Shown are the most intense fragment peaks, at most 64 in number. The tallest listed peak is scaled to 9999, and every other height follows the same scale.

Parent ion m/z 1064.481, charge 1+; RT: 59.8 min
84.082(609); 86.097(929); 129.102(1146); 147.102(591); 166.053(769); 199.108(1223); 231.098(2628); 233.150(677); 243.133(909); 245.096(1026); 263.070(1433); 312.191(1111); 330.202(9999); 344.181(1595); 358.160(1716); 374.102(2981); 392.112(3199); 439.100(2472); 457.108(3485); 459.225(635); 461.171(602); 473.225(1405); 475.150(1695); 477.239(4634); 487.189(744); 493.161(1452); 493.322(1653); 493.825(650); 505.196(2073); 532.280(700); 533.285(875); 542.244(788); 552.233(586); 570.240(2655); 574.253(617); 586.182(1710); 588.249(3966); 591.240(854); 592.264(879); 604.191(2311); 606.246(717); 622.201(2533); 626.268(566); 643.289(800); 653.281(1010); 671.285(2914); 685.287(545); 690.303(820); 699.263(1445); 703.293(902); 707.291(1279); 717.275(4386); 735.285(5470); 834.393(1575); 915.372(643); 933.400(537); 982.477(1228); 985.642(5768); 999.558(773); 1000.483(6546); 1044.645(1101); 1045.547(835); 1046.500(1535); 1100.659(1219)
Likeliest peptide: TEIEDM(+15.99)PTL, probability 0.99
Calculated mass: 1063.4743 Da | Protein match: E3 ubiquitin-protein ligase RNF168 (RNF168, Q8IYW5) | Location: 269-277
Ion assignments: 233.150 y2 | 330.202 y3 | 477.239 y4 | 592.264 y5 | 834.393 y7 | 231.098 b2 | 344.181 b3 | 473.225 b4 | 588.249 b5 | 735.285 b6 | 312.191 y3-H2O | 459.225 y4-H2O | 574.253 y5-H2O | 703.293 y6-H2O | 570.240 b5-H2O | 671.285 b6-CH4SO | 717.275 b6-H2O | 915.372 b8-H2O | 707.291 a6 | 1000.483 prec-CH4SO | 358.160 int IED | 374.102 int EDM(+15.99)-H2O | 392.112 int EDM(+15.99) | 461.171 int DM(+15.99)PT | 505.196 int IEDM(+15.99) | 86.097 immonium L/I

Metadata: The sample was sourced from Homo sapiens. Conditions of this sample: strain: HMy2.C1R transfected with HLA-B*40:02; material: B lymphoblastoid cells; extract: HLA class I-bound peptides (W6/32 immunoaffinity, acid elution). Which protease was used? None; the peptides were measured undigested. Precursors were fragmented using HCD; instrument: Q Exactive.